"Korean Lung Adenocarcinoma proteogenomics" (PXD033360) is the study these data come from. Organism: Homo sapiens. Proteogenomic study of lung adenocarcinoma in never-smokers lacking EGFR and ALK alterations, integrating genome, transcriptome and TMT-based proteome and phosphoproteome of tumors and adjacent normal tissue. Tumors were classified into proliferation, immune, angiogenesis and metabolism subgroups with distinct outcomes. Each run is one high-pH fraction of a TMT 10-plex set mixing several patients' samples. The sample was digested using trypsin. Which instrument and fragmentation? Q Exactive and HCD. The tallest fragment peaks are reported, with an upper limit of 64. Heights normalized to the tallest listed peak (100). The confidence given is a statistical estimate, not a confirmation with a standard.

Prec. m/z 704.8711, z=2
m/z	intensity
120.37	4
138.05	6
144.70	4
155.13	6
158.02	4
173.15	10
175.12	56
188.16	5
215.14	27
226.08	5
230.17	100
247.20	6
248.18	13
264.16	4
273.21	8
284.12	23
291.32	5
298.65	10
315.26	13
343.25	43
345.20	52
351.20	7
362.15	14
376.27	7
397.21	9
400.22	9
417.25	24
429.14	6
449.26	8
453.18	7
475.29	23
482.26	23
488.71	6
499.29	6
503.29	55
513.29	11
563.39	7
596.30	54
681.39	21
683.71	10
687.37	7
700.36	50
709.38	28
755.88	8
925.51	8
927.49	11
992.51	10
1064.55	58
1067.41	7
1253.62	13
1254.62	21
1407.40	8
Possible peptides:
  [TMT6plex]-DHNIPGELER	confident
Mods: a TMT 6/10/11-plex tag on the N-terminus
Molecular formula: C57[13C]4H98N17[15N]O20
Taxon: Homo sapiens
Neutral mass: 1407.728 Da
Fragment ions:
120.37	4	?
138.05	6	?
144.70	4	?
155.13	6	?
158.02	4	?
173.15	10	?
175.12	56	y1
188.16	5	?
215.14	27	?
226.08	5	?
230.17	100	cleaved tag
247.20	6	?
248.18	13	?
264.16	4	?
273.21	8	?
284.12	23	internal PGE
291.32	5	?
298.65	10	?
315.26	13	?
343.25	43	?
345.20	52	b1
351.20	7	?
362.15	14	?
376.27	7	?
397.21	9	internal IPGE
400.22	9	y3-NH3
417.25	24	y3
429.14	6	?
449.26	8	?
453.18	7	?
475.29	23	?
482.26	23	b2
488.71	6	?
499.29	6	?
503.29	55	?
513.29	11	?
563.39	7	?
596.30	54	b3
681.39	21	a4
683.71	10	?
687.37	7	?
700.36	50	y6
709.38	28	b4
755.88	8	?
925.51	8	?
927.49	11	y8
992.51	10	b7
1064.55	58	y9
1067.41	7	?
1253.62	13	?
1254.62	21	?
1407.40	8	?